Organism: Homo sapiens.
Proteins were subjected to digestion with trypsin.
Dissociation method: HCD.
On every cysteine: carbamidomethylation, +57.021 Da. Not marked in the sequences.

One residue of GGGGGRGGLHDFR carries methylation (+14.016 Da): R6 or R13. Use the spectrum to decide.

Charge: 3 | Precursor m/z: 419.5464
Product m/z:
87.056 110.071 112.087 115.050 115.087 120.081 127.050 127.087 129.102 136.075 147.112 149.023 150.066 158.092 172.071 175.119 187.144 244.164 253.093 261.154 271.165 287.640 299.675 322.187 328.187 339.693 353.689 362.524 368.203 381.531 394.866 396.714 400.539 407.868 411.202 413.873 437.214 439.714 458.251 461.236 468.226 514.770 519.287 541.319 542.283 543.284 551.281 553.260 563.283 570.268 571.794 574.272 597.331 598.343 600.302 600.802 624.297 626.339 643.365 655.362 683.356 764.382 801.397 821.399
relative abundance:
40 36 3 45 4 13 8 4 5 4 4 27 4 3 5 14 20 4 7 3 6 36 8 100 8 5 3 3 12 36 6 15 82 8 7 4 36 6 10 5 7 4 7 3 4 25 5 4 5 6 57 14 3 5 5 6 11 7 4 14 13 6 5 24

A modification at R6 accounts for y4²⁺ at 287.640, y2 at 322.187 and y3 at 437.214, whereas one at R13 does not. Result: site R6, GGGGGR(+14.02)GGLHDFR.

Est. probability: 0.99
Labelled peaks: 175.119 [y1 +R], 322.187 [y2 +F], 437.214 [y3 +D], 574.272 [y4 +H], 287.640 [y4²⁺], 801.397 [y7 +GGL], 514.770 [y9²⁺ +GR(+14.02)], 543.284 [y10²⁺ +G], 362.524 [y10³⁺], 571.794 [y11²⁺ +G], 381.531 [y11³⁺], 600.302 [y12²⁺ +G], 400.539 [y12³⁺], 115.050 [b2 +GG], 172.071 [b3 +G], 570.268 [b8], 683.356 [b9 +L], 468.226 [b11²⁺ +HD], 158.092 [y1-NH3], 563.283 [y11-NH3²⁺], 87.056 [a2], 542.283 [a8], 655.362 [a9], 413.873 [p-NH3³⁺], 253.093 [int. HD], 110.071 [immonium H], 112.087 [immonium R-NH3], 120.081 [immonium F], 600.802 [y12²⁺ M+1]